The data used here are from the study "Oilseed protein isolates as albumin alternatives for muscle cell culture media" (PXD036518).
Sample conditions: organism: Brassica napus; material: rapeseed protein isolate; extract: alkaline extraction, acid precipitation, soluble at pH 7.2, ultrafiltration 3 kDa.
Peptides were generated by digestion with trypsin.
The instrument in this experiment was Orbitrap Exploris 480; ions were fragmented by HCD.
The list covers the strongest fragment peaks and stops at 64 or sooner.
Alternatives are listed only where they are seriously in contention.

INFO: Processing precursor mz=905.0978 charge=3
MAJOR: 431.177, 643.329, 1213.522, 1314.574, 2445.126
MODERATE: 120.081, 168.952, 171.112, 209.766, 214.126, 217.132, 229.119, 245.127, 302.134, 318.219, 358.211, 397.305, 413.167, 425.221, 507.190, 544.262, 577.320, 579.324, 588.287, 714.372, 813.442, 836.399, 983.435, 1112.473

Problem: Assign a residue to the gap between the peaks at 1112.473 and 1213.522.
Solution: They sit 101.049 apart, and that matches threonine (T) (residue mass 101.048).

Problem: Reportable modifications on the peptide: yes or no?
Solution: Negative.

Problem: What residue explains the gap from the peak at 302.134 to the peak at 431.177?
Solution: The match is glutamate (E): gap 129.043, residue mass 129.043.

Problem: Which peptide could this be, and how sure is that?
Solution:
#1 SDVELVAVNDPFITTEYMTYMFK [99%]

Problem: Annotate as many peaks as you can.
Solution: imm. F 120.081, VA internal 171.112, PF-CO internal 217.132, VE internal 229.119, PF internal 245.127, b3+ 302.134, PFI internal 358.211, b4-H2O+ 413.167, y3+ 425.221, b4+ 431.177, b5+ 544.262, y4+ 588.287, b6+ 643.329, b7+ 714.372, b8+ 813.442, y13++ 836.399, y7+ 983.435, y8+ 1112.473, y9+ 1213.522, y10+ 1314.574